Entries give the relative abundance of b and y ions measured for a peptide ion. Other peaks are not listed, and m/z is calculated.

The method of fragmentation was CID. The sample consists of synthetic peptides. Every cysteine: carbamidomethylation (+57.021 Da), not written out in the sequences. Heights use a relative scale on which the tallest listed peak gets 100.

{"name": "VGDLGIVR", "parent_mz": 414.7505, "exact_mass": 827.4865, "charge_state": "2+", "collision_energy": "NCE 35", "mz_values": [157.0972, 175.1190, 222.6501, 272.1241, 274.1874, 279.1921, 336.7056, 365.2163, 385.2082, 387.2714, 442.2296, 444.2929, 555.3137, 557.3770, 654.3821, 672.4039, 729.4254], "intensity_values": [13, 28, 1, 39, 20, 3, 11, 4, 46, 25, 14, 100, 14, 35, 10, 39, 33], "ann": ["b2", "y1", "y4^2+", "b3", "y2", "y5^2+", "y6^2+", "y7^2+", "b4", "y3", "b5", "y4", "b6", "y5", "b7", "y6", "y7"]}

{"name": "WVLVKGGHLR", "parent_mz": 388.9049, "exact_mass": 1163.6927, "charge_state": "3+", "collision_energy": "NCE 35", "mz_values": [175.1190, 213.1346, 241.6453, 270.1561, 286.1550, 288.2030, 334.2036, 370.7263, 425.2619, 440.2798, 482.2834, 489.8140, 495.7978, 539.3049, 667.3998], "intensity_values": [4, 4, 7, 5, 17, 4, 11, 7, 1, 100, 3, 38, 21, 10, 2], "ann": ["y1", "y3^2+", "y4^2+", "y5^2+", "b2", "y2", "y6^2+", "b7^2+", "y3", "y8^2+", "y4", "y9^2+", "b9^2+", "y5", "y6"]}

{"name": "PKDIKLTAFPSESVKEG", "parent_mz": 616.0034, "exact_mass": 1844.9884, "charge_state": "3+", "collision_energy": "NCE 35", "mz_values": [205.0819, 226.1550, 260.1423, 333.1768, 341.1819, 348.2262, 368.1796, 398.7500, 416.7060, 432.2453, 434.2686, 454.2660, 490.2402, 507.8028, 519.2773, 556.3292, 576.2826, 582.3610, 599.8452, 632.8246, 648.3199, 664.3665, 695.4450, 696.8721, 707.8824, 735.3519, 753.4141, 757.4167, 796.4927, 810.9276, 821.4642, 832.4047, 867.5298, 874.9751, 885.9855, 979.4731, 1014.5983, 1050.5103, 1151.5579, 1264.6420], "intensity_values": [2, 10, 2, 8, 6, 2, 2, 6, 89, 14, 15, 8, 12, 74, 14, 28, 9, 13, 10, 2, 12, 12, 8, 8, 8, 33, 10, 37, 9, 76, 33, 100, 16, 6, 5, 9, 48, 4, 3, 2], "ann": ["y2", "b2", "y5^2+", "y3", "b3", "b6^2+", "y7^2+", "b7^2+", "y8^2+", "y4", "b8^2+", "b4", "y9^2+", "b9^2+", "y5", "b10^2+", "y11^2+", "b5", "b11^2+", "y12^2+", "y6", "b12^2+", "b6", "y13^2+", "b13^2+", "y7", "y14^2+", "b14^2+", "b7", "y15^2+", "b15^2+", "y8", "b8", "y16^2+", "b16^2+", "y9", "b9", "y10", "y11", "y12"]}